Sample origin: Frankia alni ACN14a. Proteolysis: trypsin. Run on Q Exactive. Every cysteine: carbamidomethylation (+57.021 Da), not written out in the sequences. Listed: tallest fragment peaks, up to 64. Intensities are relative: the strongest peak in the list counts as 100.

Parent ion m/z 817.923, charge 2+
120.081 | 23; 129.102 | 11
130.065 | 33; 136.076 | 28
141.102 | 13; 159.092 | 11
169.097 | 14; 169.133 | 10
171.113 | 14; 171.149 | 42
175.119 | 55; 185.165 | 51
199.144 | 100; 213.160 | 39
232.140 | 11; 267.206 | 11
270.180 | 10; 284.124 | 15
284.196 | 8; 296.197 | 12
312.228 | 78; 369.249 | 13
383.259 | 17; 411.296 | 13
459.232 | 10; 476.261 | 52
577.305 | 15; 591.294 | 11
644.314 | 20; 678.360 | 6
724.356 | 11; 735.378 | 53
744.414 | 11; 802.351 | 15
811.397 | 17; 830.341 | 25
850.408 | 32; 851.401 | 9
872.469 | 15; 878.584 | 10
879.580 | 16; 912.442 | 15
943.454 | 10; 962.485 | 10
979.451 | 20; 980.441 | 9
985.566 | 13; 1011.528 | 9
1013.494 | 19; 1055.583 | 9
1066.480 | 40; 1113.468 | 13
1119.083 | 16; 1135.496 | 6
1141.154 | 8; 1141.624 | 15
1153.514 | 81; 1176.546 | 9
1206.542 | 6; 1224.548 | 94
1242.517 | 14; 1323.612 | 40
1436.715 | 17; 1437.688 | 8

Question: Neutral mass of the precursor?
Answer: Neutral mass: 1633.831 Da; formula: (m/z − 1.00728) × 2.

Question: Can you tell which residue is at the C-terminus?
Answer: It is arginine (R).

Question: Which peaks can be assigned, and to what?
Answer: 175.119: y1+ +R, 232.140: y2+ +G, 476.261: y4+ +PF, 577.305: y5+ +T, 678.360: y6+ +T, 735.378: y7+ +G, 850.408: y8+ +D, 979.451: y9+ +E, 1066.480: y10+ +S, 1153.514: y11+ +S, 1224.548: y12+ +A, 1323.612: y13+ +V, 1436.715: y14+ +I, 199.144: b2+ +VV, 312.228: b3+ +I, 411.296: b4+ +V, 459.232: y4-NH3+, 1135.496: y11-H2O+, 1206.542: y12-H2O+, 171.149: a2+, 171.113: internal-VA, 185.165: internal-VI-CO, 213.160: internal-VI, 284.196: internal-IVA, 120.081: immonium F

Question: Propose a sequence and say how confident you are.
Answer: {"VVIVASSEDGTTPFGR": 0.99}

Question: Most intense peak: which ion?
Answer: The ion observed at m/z 199.144 is b2+. It represents the first 2 residues (VV), charge 1+.